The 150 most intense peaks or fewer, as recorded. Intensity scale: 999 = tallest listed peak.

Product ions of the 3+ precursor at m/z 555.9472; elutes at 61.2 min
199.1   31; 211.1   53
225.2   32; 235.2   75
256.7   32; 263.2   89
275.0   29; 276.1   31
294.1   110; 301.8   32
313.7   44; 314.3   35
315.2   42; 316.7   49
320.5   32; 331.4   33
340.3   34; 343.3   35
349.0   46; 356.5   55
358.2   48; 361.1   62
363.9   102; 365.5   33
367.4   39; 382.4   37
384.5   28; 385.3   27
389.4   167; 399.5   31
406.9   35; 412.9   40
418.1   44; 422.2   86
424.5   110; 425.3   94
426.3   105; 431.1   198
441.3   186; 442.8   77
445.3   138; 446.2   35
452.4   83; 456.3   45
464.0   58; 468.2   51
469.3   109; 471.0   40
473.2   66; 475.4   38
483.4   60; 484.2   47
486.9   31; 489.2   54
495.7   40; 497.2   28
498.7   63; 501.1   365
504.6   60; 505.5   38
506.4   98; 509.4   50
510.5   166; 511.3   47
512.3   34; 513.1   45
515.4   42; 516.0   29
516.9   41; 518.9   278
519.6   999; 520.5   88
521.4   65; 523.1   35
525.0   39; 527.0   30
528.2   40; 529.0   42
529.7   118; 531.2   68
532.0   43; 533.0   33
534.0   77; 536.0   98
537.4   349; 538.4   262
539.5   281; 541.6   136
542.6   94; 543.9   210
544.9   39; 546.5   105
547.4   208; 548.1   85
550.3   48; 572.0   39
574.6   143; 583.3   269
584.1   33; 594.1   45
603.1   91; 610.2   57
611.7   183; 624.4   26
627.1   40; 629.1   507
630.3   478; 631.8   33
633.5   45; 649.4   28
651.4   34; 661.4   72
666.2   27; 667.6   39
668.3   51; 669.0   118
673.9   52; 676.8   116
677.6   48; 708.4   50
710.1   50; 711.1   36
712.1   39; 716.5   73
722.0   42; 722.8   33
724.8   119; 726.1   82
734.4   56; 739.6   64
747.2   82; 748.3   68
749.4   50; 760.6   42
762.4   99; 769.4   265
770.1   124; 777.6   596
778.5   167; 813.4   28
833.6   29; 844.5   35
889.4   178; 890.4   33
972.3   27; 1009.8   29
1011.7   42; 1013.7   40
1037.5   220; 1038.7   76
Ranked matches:
* GAADWQPYFDALLAK, almost certain, 99%
Mass error: -0.1 ppm
Matched intensity: 36%
Bond coverage: 9 of 14
Precursor neutral mass: 1664.820 Da
Residues the ladder does not order: G1-A2, A3-D4, L12-K15
Peak annotations: b7^2 (363.9), y7^2 (389.4), y4-H2O (426.3), b8^2 (445.3), b5 (501.1), y5 (515.4), b9^2 (518.9), y9^2 (519.6), y10^2 (583.3), b11^2 (611.7), b6 (629.1), y11^2 (676.8), b13^2 or y12-H2O^2 (724.8), b7 (726.1), y13^2 (769.4), y7 (777.6), y7 M+1 (778.5), b8 (889.4), b8 M+1 (890.4), y9 (1037.5), y9 M+1 (1038.7)

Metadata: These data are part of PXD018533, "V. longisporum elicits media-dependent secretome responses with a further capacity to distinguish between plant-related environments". Biological source: Verticillium longisporum. Sample details: strain: Vl43; material: culture supernatant (exoproteome); medium: simulated xylem medium; time: 4 days in test medium after 4 days pre-culture. Proteins were cut into peptides with trypsin. These are CID spectra acquired on LTQ Orbitrap Velos. Fragment tolerance: 0.5 m/z.